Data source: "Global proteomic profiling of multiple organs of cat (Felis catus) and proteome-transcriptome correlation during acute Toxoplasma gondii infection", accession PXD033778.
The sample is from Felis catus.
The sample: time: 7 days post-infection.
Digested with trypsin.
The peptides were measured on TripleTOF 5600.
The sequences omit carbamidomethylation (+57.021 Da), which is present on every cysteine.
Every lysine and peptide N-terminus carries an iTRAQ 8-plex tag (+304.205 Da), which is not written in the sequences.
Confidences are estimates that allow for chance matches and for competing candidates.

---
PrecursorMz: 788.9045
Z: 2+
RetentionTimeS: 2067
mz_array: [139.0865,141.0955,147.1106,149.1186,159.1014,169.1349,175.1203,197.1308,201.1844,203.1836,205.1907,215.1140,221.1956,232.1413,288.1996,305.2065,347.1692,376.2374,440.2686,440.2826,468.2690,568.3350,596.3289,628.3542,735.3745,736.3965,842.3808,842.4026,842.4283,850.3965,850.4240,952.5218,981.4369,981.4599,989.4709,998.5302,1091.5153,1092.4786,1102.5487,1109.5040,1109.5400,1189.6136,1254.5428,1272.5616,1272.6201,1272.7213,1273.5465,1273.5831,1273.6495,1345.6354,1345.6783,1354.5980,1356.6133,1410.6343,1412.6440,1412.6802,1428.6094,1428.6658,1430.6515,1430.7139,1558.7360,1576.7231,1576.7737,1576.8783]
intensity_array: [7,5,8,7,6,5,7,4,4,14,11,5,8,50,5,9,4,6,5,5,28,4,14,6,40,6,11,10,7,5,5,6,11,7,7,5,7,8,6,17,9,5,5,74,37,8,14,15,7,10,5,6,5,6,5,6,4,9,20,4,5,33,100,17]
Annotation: 175.1203 y1, 232.1413 y2, 347.1692 y3, 735.3745 y6, 850.3965 y7, 981.4369 y8, 1109.5040 y9, 468.2690 b1, 596.3289 b2, 842.4026 b4, 989.4709 b5, 1102.5487 b6, 1345.6354 b8, 215.1140 y2-17, 1091.5153 y9-18, 1092.4786 y9-17, 440.2826 a1, 568.3350 a2, 1576.7737 precursor
Sequence: YQMDFLQDGR (0.90)
Precursor error: +18.1 ppm
Bonds covered: 9 of 9
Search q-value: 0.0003
Source protein: Titin (TTN, A0ABI8A553)
Location: 1328-1337
Taxon: Felis catus
Measured neutral mass: 1575.794 Da
Residues whose order the peaks leave open: none